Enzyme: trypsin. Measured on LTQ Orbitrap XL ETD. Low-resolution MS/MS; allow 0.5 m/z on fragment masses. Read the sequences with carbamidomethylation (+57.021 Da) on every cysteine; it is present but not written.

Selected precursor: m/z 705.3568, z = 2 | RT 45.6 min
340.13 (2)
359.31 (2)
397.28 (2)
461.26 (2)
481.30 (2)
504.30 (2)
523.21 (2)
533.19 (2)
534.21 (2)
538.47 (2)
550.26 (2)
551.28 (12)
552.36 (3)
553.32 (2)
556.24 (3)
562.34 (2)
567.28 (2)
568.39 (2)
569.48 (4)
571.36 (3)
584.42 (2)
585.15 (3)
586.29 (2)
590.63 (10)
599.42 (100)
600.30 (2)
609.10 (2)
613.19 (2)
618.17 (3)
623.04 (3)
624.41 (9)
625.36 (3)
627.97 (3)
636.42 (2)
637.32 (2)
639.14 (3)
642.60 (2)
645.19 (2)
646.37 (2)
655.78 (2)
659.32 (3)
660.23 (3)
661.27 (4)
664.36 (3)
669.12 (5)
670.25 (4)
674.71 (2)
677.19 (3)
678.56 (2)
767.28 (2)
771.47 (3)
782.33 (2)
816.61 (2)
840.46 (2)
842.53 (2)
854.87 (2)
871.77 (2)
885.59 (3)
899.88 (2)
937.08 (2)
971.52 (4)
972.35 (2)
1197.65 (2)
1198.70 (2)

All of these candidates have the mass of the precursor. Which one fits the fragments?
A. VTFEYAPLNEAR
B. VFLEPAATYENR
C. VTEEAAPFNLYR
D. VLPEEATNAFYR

Select D (VLPEEATNAFYR).

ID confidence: 99%
Interpreted peaks:
- y10(2+), 599.42
- y10-H2O(2+) or y10-NH3(2+), 590.63
- y8, 971.52
- y6, 771.47
- y4, 556.24
- b5-H2O, 550.26
- y8 isotope, 972.35